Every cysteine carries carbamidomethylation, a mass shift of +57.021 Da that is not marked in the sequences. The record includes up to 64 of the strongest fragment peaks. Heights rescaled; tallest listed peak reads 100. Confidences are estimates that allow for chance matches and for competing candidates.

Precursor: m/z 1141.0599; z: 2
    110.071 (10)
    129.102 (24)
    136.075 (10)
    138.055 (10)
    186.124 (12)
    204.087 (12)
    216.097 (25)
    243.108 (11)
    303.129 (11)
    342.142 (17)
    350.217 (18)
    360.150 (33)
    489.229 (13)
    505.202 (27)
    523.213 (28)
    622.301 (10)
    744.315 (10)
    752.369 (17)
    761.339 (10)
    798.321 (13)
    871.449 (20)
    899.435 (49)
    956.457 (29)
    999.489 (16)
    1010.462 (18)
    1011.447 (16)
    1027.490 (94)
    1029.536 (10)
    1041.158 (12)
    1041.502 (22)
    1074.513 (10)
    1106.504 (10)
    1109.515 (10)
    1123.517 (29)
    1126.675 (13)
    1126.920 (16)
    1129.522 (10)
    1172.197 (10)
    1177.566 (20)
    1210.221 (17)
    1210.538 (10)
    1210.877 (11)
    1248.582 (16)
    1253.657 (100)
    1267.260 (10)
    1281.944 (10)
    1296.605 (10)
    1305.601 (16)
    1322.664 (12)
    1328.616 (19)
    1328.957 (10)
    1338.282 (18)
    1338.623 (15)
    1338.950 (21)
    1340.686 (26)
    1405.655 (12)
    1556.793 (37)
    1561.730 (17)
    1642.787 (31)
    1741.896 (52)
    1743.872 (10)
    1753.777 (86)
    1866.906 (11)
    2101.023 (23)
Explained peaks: 350.217 -> b3 +LVH | 752.369 -> b7 | 899.435 -> b8 +F | 956.457 -> b9 +G | 1027.490 -> b10 +A | 1253.657 -> b12 +IL | 1340.686 -> b13 +S | 1741.896 -> b17 | 871.449 -> b17 2+ | 2101.023 -> b21 | 523.213 -> y5-NH3 | 1010.462 -> b10-NH3 | 216.097 -> internal TN | 303.129 -> internal STN | 360.150 -> internal GSNT | 110.071 -> imm H | 136.075 -> imm Y
Top hit: LVHSSNNFGAILSSTNVGSNTY-[Amidated]
Assignment confidence: highly likely
Formula: C98H153N29O34; Monoisotopic mass: 2280.1135 Da; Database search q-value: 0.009; Protein: Islet amyloid polypeptide (IAPP, P10997); Protein positions: 49-70; Precursor neutral mass: 2280.105 Da; Order not shown by the fragments: L1-H3, S4-N7, S14-V17, G18-T21

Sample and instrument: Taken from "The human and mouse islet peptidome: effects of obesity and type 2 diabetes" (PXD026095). The study's record names Homo sapiens and Mus musculus. The samples were not digested with a protease. Acquired on Q Exactive.